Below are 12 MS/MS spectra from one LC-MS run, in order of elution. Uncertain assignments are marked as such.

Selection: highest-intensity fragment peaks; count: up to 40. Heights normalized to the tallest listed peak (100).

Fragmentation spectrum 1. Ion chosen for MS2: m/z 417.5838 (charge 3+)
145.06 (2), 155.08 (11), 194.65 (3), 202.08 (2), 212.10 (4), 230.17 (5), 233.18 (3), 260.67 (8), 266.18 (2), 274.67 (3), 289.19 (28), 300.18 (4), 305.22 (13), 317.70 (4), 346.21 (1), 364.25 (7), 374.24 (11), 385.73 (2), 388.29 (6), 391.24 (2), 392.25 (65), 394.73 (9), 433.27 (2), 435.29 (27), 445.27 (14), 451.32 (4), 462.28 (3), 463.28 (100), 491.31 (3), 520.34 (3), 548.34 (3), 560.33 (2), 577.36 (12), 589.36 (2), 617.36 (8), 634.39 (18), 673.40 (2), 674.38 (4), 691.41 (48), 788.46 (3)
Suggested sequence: (+304.21)-SAPGGGS(-18.01)K(+304.21)
Match confidence: fairly high
Close rivals: none
Chemical formula: C42[13C]14H93N11[15N]4O16 | Measured neutral mass: 1249.730 Da
Fragment annotation:
155.08 PG internal
212.10 PGG internal
260.67 y2²⁺
289.19 y3²⁺
305.22 cleaved tag
317.70 y4²⁺
346.21 y5²⁺
364.25 a1
385.73 y6-H2O²⁺
392.25 b1
394.73 y6²⁺
435.29 a2
445.27 b2-H2O
451.32 y1
463.28 b2
520.34 y2
560.33 b3
577.36 y3
589.36 a4
617.36 b4
634.39 y4
673.40 y5-H2O
674.38 b5
691.41 y5
788.46 y6

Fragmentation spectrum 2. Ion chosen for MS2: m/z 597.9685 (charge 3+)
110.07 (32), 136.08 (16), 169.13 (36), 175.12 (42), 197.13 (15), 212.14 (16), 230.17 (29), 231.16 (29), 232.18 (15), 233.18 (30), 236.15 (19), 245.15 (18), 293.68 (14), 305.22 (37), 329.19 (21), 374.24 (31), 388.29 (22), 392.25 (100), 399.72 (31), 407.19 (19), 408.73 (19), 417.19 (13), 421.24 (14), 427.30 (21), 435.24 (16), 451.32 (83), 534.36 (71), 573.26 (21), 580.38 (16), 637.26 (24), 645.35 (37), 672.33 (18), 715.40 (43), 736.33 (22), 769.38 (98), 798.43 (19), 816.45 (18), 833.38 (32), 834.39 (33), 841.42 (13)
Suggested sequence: (+304.21)-SPPETAAPVEDM(+15.99)AR isolated at M+1
Match confidence: high
Close rivals: none
Chemical formula: C69[13C]7H124N18[15N]2O27S | Measured neutral mass: 1790.884 Da (M+1 peak)
Fragment annotation:
175.12 y1
305.22 cleaved tag
329.19 y3-CH4SO
392.25 b1
417.19 y7²⁺
573.26 y5-CH4SO
637.26 y5
672.33 y6-CH4SO
715.40 b4
736.33 y6
769.38 y7-CH4SO
798.43 b5-H2O
816.45 b5
833.38 y7
834.39 y7 iso1

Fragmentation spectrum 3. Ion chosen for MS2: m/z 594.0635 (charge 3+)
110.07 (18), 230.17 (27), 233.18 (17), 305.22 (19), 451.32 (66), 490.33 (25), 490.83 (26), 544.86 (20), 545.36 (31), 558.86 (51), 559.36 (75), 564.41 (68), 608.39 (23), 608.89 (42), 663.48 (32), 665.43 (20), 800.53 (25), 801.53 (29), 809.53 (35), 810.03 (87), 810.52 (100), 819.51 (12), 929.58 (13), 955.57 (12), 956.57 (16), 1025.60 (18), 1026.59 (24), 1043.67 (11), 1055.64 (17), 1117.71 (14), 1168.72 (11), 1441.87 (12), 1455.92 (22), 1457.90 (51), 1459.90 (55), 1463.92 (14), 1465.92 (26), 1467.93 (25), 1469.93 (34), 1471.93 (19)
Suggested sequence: (+304.21)-K(+304.21)LEHVIK(+304.21) isolated at M+1
Match confidence: high
Close rivals: none
Chemical formula: C64[13C]21H146N14[15N]6O19 | Measured neutral mass: 1779.169 Da (M+1 peak)
Fragment annotation:
110.07 immonium H
305.22 cleaved tag
451.32 y1
490.33 b3²⁺
490.83 b3²⁺ iso1
558.86 b4²⁺
559.36 b4²⁺ iso1
564.41 y2
608.39 b5²⁺
608.89 b5²⁺ iso1
663.48 y3
800.53 y4
801.53 y4 iso1
929.58 y5

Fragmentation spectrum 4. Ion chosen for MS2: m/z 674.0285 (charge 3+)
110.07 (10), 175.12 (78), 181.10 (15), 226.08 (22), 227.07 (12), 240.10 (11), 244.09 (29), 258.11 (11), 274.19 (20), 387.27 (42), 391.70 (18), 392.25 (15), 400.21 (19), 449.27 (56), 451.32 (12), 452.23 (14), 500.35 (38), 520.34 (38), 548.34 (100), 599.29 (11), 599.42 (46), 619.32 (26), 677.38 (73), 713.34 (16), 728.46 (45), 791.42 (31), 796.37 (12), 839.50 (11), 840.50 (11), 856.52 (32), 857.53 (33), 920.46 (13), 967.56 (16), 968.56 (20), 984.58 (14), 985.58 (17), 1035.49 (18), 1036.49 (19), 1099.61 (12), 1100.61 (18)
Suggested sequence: (+304.21)-SGVENEDQQEVILVR isolated at M+1
Match confidence: high
Close rivals: none
Chemical formula: C79[13C]7H144N22[15N]2O31 | Measured neutral mass: 2019.064 Da (M+1 peak)
Fragment annotation:
175.12 y1
226.08 EN-H2O internal
240.10 QE-H2O internal
244.09 EN internal
258.11 QE internal
274.19 y2
387.27 y3
392.25 b1
449.27 b2
500.35 y4
520.34 a3
548.34 b3
599.42 y5
677.38 b4
728.46 y6
791.42 b5
839.50 y7-NH3
840.50 y7-NH3 iso1
856.52 y7
857.53 y7 iso1
920.46 b6
967.56 y8-NH3
968.56 y8-NH3 iso1
984.58 y8
985.58 y8 iso1
1035.49 b7
1036.49 b7 iso1
1099.61 y9
1100.61 y9 iso1

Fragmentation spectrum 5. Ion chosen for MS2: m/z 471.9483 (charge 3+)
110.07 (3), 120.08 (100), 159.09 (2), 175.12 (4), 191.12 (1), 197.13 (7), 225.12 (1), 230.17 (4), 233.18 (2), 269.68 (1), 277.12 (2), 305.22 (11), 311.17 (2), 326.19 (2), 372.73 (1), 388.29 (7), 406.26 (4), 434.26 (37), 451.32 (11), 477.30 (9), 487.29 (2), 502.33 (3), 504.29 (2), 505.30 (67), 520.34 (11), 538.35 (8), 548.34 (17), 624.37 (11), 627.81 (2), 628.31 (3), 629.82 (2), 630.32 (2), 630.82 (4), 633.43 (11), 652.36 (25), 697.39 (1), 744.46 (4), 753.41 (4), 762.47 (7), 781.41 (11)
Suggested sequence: not identified
Measured neutral mass: 1412.823 Da

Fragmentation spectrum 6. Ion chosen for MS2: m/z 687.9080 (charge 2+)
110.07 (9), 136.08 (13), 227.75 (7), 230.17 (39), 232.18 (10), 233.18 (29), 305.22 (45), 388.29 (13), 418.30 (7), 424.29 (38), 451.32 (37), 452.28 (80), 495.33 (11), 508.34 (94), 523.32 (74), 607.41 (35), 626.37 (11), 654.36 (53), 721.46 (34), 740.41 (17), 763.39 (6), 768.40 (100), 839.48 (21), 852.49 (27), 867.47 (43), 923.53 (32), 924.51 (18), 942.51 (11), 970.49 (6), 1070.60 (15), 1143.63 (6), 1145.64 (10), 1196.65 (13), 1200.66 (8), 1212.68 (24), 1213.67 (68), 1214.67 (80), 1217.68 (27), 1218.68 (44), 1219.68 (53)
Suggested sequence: (+304.21)-FAMNVGK(+304.21)
Match confidence: high
Close rivals: none
Chemical formula: C50[13C]14H105N11[15N]4O15S | Measured neutral mass: 1373.801 Da
Fragment annotation:
305.22 cleaved tag
424.29 a1
451.32 y1
452.28 b1
495.33 a2
508.34 y2
523.32 b2
607.41 y3
626.37 a3
654.36 b3
721.46 y4
740.41 a4
768.40 b4
839.48 a5
852.49 y5
867.47 b5
923.53 y6

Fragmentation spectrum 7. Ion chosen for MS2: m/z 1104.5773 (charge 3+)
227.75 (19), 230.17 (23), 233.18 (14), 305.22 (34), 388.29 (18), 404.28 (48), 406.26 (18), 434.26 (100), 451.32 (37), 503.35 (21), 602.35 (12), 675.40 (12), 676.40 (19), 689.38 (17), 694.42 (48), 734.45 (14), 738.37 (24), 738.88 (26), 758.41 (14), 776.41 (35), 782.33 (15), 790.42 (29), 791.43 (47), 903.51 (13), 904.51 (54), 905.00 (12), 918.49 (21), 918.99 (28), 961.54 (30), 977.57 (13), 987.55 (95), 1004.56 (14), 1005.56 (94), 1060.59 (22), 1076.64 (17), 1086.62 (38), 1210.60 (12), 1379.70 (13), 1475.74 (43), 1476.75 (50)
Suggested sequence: (+304.21)-EPASSPWASGEK(+304.21)PPAGSEQDGWK(+304.21) isolated at M+1
Match confidence: fairly high
Close rivals: none
Chemical formula: C129[13C]21H227N31[15N]6O46 | Measured neutral mass: 3310.710 Da (M+1 peak)
Fragment annotation:
305.22 cleaved tag
406.26 a1
434.26 b1
451.32 y1
602.35 b3
689.38 b4
694.42 y3
738.37 y11²⁺
738.88 y11²⁺ iso1
758.41 b5-H2O
776.41 b5
791.43 y4-H2O
918.49 b12²⁺
918.99 b12²⁺ iso1
1210.60 y8
1475.74 y11
1476.75 y11 iso1

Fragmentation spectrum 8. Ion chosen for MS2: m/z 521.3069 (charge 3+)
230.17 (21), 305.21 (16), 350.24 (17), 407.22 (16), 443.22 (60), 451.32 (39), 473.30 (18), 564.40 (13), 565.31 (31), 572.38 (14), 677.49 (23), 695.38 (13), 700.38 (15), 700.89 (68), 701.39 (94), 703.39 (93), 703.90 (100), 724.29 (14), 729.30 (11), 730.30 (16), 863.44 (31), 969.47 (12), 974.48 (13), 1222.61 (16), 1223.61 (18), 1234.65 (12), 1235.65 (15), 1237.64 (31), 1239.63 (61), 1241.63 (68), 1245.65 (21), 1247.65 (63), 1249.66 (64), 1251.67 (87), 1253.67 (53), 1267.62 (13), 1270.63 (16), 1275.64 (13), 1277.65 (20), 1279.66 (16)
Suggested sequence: (+304.21)-QSVEDILK(+304.21) plus a sodium ion in place of a proton (+21.982 Da), site not determined
Match confidence: low
Close rivals: none
Measured neutral mass: 1560.899 Da
Fragment annotation:
305.21 cleaved tag
451.32 y1
564.40 y2
677.49 y3

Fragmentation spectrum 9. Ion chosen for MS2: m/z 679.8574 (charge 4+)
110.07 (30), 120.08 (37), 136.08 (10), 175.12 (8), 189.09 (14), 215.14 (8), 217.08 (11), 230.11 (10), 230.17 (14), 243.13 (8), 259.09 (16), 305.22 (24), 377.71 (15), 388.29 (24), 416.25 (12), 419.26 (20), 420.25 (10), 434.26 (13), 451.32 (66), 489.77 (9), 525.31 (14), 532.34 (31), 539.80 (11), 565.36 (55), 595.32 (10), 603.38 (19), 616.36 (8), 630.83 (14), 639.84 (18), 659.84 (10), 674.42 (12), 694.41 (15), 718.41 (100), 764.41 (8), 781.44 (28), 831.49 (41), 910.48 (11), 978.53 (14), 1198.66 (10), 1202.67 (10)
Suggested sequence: (+304.21)-NIADLM(+15.99)TQAGVEELESENK(+304.21) isolated at M+1
Match confidence: high
Close rivals: none
Chemical formula: C102[13C]14H193N25[15N]4O42S | Measured neutral mass: 2715.400 Da (M+1 peak)
Fragment annotation:
189.09 ES-CO internal
215.14 EL-CO internal
217.08 ES internal
230.11 TQ internal
243.13 EL internal
259.09 EE internal
305.22 cleaved tag
419.26 b1
451.32 y1
532.34 b2
565.36 y2
603.38 b3
694.41 y3
718.41 b4
764.41 y4-NH3
781.44 y4
831.49 b5
910.48 y5
978.53 b6

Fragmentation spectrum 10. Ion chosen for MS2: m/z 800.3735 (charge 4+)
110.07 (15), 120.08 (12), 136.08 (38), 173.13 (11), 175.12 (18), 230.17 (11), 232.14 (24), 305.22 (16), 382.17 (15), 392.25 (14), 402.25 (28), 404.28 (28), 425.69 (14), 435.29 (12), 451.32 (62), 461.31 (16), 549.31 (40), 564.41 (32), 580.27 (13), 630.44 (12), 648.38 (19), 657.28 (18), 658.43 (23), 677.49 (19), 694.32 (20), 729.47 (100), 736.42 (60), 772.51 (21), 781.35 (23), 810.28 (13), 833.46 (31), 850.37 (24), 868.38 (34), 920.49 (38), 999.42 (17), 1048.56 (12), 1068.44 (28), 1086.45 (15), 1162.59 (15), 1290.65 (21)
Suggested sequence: (+304.21)-C(+57.02)DNSSMSLQMGYTQGANQSGQVFGLGR isolated at M+1
Match confidence: fairly high
Close rivals: (+304.21)-C(+57.02)DNSSMSLQMGYTQ(+0.98)GANQSGQVFGLGR, very low; (+304.21)-C(+57.02)DNSSMSLQ(+0.98)MGYTQGANQSGQVFGLGR, very low
A deamidated peptide is hard to tell from a heavier isotope of the unmodified one.
Chemical formula: C125[13C]7H210N38[15N]2O46S3 | Measured neutral mass: 3197.465 Da (M+1 peak)
Fragment annotation under the best match:
120.08 immonium F
136.08 immonium Y
175.12 y1
232.14 y2
305.22 cleaved tag
402.25 y4
549.31 y5
580.27 b2
648.38 y6
694.32 b3
781.35 b4
833.46 y8
850.37 b5-H2O
868.38 b5
920.49 y9
999.42 b6
1048.56 y10
1068.44 b7-H2O
1086.45 b7
1162.59 y11
1290.65 y13

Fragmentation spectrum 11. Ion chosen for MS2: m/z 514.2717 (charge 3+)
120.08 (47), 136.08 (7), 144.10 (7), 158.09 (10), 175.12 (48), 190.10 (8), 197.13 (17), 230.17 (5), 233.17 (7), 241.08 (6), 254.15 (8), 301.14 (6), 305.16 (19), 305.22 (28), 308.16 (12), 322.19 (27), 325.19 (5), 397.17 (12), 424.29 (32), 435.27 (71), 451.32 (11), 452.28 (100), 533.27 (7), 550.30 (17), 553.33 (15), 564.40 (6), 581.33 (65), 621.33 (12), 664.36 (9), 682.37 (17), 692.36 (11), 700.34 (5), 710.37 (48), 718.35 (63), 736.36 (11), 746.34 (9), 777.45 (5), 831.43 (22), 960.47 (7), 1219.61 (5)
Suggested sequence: (+304.21)-FEELN(-17.03)ADLFR
Match confidence: medium
Close rivals: none
Measured neutral mass: 1539.793 Da
Fragment annotation:
120.08 immonium F
158.09 y1-NH3
175.12 y1
305.16 y2-NH3
305.22 cleaved tag
322.19 y2
397.17 LN(-17.03)AD internal
424.29 a1
435.27 y3
452.28 b1
533.27 y4-NH3
550.30 y4
553.33 a2
581.33 b2
621.33 y5
682.37 a3
692.36 b3-H2O
700.34 y6-H2O
710.37 b3
718.35 y6
831.43 y7
960.47 y8
1219.61 b8

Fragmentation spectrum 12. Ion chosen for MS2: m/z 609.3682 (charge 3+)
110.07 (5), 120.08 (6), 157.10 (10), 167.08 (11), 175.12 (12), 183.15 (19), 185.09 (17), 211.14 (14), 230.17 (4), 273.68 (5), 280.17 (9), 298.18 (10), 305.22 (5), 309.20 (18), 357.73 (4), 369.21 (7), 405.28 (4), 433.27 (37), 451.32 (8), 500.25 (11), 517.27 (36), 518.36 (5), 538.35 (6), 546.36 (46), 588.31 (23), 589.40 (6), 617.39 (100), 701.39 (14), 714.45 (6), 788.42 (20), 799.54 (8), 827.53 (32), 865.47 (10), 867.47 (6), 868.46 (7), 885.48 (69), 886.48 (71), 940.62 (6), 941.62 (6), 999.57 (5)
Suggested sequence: (+304.21)-QLAPLLPSLAPSSAR isolated at M+1
Match confidence: high
Close rivals: none
Chemical formula: C76[13C]7H142N20[15N]2O23 | Measured neutral mass: 1825.083 Da (M+1 peak)
Fragment annotation:
157.10 PS-CO internal
167.08 PS-H2O internal
175.12 y1
183.15 PL-CO internal
185.09 PS internal
211.14 PL internal
280.17 LPS-H2O internal
298.18 LPS internal
305.22 cleaved tag
369.21 PSLA internal
405.28 a1
433.27 b1
500.25 y5-NH3
517.27 y5
518.36 a2
546.36 b2
588.31 y6
589.40 a3
617.39 b3
701.39 y7
714.45 b4
788.42 y8
799.54 a5
827.53 b5
867.47 y9-H2O
868.46 y9-H2O iso1
885.48 y9
886.48 y9 iso1
940.62 b6
941.62 b6 iso1

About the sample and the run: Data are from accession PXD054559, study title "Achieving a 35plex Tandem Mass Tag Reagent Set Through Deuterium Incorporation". Sample organism: Homo sapiens. Recorded for this sample: material: cells. For digestion, trypsin was used. The peptide ions were fragmented by HCD.